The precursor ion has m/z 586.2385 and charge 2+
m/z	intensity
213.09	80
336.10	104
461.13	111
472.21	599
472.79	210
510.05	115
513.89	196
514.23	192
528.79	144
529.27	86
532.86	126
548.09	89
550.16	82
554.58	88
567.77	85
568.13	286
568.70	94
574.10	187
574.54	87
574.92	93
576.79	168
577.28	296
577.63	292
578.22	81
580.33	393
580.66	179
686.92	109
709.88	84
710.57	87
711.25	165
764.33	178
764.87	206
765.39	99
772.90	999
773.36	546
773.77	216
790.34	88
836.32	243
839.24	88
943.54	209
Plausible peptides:
1) GDYPDYQQW | 40%
Observed mass: 1170.462 Da
Fragment ions:
336.10 → b3
461.13 → y3
548.09 → b5
577.28 → p-H2O^2
711.25 → b6
836.32 → y6
839.24 → b7

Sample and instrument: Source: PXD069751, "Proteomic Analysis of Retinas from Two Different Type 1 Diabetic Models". Derived from Mus musculus. The study compares retinal proteomes of two mouse models of type 1 diabetic retinopathy, the genetic Ins2 Akita model and streptozotocin-induced diabetes, each against age-matched wild-type controls about 16 weeks after diabetes onset. Experimental condition: material: retina. Proteolysis: trypsin. Acquisition: CID on Orbitrap Eclipse. Fragments were measured at unit resolution, so match them within 0.5 m/z.